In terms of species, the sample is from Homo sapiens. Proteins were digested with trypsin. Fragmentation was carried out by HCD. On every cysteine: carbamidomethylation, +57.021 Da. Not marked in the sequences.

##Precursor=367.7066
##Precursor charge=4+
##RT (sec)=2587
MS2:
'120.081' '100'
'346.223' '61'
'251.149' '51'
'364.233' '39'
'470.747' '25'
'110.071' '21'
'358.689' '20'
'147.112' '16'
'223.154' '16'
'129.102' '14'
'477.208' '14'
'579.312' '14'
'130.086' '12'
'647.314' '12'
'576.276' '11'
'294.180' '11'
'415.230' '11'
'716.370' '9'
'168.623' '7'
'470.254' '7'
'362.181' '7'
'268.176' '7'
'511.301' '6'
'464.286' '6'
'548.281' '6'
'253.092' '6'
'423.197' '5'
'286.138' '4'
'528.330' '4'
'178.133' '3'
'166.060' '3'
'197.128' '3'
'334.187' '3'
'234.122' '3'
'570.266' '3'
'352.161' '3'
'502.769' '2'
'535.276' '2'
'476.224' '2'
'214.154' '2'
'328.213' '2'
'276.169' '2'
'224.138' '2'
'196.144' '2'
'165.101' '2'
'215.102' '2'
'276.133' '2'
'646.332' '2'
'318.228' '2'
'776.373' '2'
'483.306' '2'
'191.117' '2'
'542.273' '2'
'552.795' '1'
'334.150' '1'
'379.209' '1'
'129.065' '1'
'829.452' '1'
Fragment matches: 110.071 H immonium | 120.081 F immonium | 129.102 y1-H2O | 130.086 y1-NH3 | 147.112 y1 | 215.102 internal DV | 223.154 a2 | 251.149 b2 | 253.092 internal HD | 276.133 internal FQ | 276.169 y2-H2O | 286.138 internal DVA | 294.180 y2 | 346.223 b3-H2O | 352.161 internal HDV | 358.689 y6 2+ | 364.233 b3 | 379.209 internal QLH | 415.230 y7 2+ | 423.197 internal HDVA | 464.286 y4 | 470.254 y8-H2O 2+ | 470.747 y8-NH3 2+ | 483.306 a4 | 502.769 b8 2+ | 511.301 b4 | 552.795 y9 2+ | 579.312 y5 | 716.370 y6 | 829.452 y7
Leading candidate: HLIFQLHDVAFK (0.99)
Modifications: none
Elemental formula: C71H106N18O16
Precursor error: -4.2 ppm
Bonds covered: 9 of 11
Protein match: DNA-directed primase/polymerase protein (PRIMPOL, Q96LW4)